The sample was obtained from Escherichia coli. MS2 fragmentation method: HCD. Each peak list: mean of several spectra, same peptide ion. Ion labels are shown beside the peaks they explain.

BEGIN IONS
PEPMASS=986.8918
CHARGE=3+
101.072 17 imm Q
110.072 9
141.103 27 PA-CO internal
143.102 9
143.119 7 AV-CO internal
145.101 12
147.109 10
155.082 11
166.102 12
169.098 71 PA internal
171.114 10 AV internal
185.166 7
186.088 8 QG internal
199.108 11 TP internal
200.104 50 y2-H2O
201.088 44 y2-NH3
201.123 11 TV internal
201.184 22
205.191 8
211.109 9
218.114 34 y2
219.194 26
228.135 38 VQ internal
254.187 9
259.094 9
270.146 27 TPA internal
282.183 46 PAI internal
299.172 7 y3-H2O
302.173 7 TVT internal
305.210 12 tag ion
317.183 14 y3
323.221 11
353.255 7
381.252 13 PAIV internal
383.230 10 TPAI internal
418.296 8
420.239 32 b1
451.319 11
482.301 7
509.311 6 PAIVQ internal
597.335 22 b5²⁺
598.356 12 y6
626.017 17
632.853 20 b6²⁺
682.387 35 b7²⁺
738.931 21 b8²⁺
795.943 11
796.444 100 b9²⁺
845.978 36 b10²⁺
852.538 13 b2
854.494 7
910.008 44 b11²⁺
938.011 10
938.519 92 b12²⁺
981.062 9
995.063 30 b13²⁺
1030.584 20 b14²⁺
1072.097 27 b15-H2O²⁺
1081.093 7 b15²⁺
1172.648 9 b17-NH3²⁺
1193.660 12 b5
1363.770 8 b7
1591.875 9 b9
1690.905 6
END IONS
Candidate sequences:
#1 [iTRAQ8plex]-DK[iTRAQ8plex]PEDAVLDVQGIATVTPAIVQA (confident)
Modifications: an iTRAQ 8-plex tag on the N-terminus and an iTRAQ 8-plex tag on K2; Chemical formula: C117[13C]14H220N32[15N]2O42; Explained intensity: 80%; Source protein: Acid stress chaperone HdeA (hdeA, P0AES9); Residues whose order the peaks leave open: P3-D5, V16-T17, P18-I20, Q22-A23